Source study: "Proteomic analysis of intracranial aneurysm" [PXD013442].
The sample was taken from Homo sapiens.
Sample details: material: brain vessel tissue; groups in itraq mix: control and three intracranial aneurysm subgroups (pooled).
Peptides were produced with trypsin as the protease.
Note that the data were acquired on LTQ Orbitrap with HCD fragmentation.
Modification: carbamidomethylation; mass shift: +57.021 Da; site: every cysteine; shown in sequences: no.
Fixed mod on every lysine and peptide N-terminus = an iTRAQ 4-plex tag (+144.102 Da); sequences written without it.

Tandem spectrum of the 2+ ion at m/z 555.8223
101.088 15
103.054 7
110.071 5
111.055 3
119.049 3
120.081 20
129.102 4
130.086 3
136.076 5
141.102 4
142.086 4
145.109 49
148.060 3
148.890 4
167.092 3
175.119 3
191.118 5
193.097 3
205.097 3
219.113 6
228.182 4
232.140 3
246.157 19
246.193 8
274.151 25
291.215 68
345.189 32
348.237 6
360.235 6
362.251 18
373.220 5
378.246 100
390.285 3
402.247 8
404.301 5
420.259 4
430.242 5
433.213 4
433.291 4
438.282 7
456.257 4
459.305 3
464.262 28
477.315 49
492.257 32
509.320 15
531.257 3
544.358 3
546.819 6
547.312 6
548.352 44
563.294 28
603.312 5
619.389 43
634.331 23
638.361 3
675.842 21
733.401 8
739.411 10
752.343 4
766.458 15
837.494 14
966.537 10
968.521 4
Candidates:
- EAFAAVSK (prob. 99%)
Formula: C45[13C]6H83N11[15N]2O14
Theoretical neutral mass: 1109.6324 Da
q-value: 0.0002
Protein's organism: Homo sapiens
Observed mass: 1109.630 Da
Interpreted peaks: 120.081 is imm F, 145.109 is cleaved tag, 191.118 is internal-AF-CO, 219.113 is internal-AF, 246.157 is a1, 274.151 is b1, 291.215 is y1, 345.189 is b2, 360.235 is y2-H2O, 378.246 is y2, 459.305 is y3-H2O, 464.262 is a3, 477.315 is y3, 492.257 is b3, 546.819 is p-H2O++, 547.312 is p-NH3++, 548.352 is y4, 563.294 is b4, 619.389 is y5, 634.331 is b5, 733.401 is b6, 766.458 is y6, 837.494 is y7